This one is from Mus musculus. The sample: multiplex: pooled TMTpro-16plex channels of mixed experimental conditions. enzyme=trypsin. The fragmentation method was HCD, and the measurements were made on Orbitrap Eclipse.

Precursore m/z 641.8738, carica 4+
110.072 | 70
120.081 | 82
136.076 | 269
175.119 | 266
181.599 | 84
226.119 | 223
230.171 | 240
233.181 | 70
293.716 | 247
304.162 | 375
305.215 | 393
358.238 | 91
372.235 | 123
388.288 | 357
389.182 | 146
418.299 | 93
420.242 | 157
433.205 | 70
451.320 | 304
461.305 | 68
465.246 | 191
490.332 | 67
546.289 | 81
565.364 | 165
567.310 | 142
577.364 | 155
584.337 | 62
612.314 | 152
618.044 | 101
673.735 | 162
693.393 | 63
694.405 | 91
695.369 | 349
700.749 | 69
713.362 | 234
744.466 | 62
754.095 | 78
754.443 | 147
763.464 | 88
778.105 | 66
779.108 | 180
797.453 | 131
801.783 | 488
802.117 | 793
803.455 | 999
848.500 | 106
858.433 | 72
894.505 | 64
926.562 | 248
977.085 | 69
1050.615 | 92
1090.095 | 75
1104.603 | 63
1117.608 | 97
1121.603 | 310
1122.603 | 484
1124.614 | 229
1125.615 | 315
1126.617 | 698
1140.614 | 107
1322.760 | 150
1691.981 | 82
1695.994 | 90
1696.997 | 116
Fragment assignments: y1 +R at 175.12 | y2 +E at 304.16 | y3 +E at 433.21 | y4 +I at 546.29 | y9 at 1322.76 | y11^2 +PK(tmtpro) at 926.56 | y11^3 at 618.04 | y12^2 +T at 977.09 | y13^2 +F at 1050.62 | y13^3 at 700.75 | b1 +(tmtpro)-C(cam) at 465.25 | b2 +F at 612.31 | b3 +T at 713.36 | b10^3 at 673.74 | b12^3 +IE at 754.44 | b13^3 +E at 797.45 | int K(tmtpro)GS at 577.36 | Imm-F at 120.08 | intact tag at 305.22
Putative peptide: (tmtpro)-C(cam)FTPK(tmtpro)GSSLK(tmtpro)IEER - 99%
Mods: a TMTpro tag on the N-terminus, carbamidomethylation on C1, a TMTpro tag on K5 and a TMTpro tag on K10
Calculated monoisotopic mass: 2563.4614 Da
Error: +1.8 ppm
Bonds covered: 8 of 13
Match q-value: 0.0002
Source protein: Caldesmon 1 (Cald1, E9QA15)
Position in protein: 612-625
Residues the ladder does not order: P4-K5, G6-K10